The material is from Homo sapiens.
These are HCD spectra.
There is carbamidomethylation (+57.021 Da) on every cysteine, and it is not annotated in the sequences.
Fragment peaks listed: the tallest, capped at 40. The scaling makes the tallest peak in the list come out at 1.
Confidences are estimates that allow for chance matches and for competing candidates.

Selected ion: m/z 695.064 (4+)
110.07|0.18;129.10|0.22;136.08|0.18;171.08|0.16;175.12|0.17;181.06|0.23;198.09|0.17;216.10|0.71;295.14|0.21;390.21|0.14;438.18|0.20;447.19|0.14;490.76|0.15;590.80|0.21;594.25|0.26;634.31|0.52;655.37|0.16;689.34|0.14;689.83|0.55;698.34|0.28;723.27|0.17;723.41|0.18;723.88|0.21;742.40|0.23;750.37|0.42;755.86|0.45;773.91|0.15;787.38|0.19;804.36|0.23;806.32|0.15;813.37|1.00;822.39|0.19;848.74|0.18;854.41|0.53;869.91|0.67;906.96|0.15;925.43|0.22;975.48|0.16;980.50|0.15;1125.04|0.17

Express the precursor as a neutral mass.
M = (m/z − 1.00728) × 4 = 2776.227 Da.

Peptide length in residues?
Its length is 24 residues.

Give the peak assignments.
175.12: y_1
390.21: y_3
655.37: y_5
742.40: y_6
980.50: y_8
490.76: y_8^2+
590.80: y_10^2+
634.31: y_11^2+
698.34: y_12^2+
755.86: y_13^2+
813.37: y_14^2+
869.91: y_15^2+
216.10: b_4^2+
594.25: b_5
689.34: y_12-H2O^2+
689.83: y_12-NH3^2+
804.36: y_14-H2O^2+
925.43: y_16-NH3^2+
806.32: b_7-H2O
447.19: b_8-H2O^2+
110.07: H immonium
136.08: Y immonium

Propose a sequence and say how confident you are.
[Carbamyl]-GKDSYETSQLDDQSAETHSHKQSR
P(correct): 0.99
Also possible: none in contention

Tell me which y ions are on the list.
y1, y3, y5, y6, y8, y10, y11, y12, y13, y14 and y15.

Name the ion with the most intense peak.
You are looking at y_14^2+ at m/z 813.37, which corresponds to the last 14 residues (DDQSAETHSHKQSR), charge 2+.